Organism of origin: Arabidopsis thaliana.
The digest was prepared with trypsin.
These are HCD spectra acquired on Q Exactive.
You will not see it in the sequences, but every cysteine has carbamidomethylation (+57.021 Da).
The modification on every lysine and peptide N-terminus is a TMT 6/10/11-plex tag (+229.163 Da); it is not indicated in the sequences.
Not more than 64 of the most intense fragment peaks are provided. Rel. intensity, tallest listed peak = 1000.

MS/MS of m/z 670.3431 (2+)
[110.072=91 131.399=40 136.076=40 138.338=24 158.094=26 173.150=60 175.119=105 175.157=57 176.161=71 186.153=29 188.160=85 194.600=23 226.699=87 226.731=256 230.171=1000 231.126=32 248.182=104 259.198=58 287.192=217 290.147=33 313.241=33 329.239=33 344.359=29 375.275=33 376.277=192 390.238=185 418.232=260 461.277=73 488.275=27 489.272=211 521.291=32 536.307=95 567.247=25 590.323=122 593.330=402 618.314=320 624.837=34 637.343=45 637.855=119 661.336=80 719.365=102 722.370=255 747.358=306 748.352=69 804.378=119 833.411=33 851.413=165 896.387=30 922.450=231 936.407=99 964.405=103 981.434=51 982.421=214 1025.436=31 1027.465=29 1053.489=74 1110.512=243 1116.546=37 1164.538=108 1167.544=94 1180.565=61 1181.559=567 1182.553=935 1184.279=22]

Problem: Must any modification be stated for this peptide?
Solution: Negative.

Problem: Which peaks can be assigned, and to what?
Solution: 376.277: y1 +K | 536.307: y2 +C | 593.330: y3 +G | 722.370: y4 +E | 851.413: y5 +E | 922.450: y6 +A | 1053.489: y7 +M | 287.192: b1 +G | 418.232: b2 +M | 489.272: b3 +A | 618.314: b4 +E | 747.358: b5 +E | 804.378: b6 +G | 964.405: b7 +C | 833.411: y5-H2O | 259.198: a1 | 390.238: a2 | 461.277: a3 | 590.323: a4 | 719.365: a5 | 936.407: a7 | 661.336: prec-H2O 2+ | 230.171: intact tag | 748.352: b5 M+1

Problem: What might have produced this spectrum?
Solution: GMAEEGCK
Probability correct: 90%

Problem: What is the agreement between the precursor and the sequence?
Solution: That is an error of +2.9 ppm, since the calculated m/z is 670.3412.

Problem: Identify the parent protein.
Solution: Phosphoribosylamine--glycine ligase, chloroplastic (PUR2, P52420), residues 353 to 360 (other genes whose proteins hold it: 2).

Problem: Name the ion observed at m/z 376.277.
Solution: m/z 376.277 is identified as y1, representing the last residue (K), charge 1+.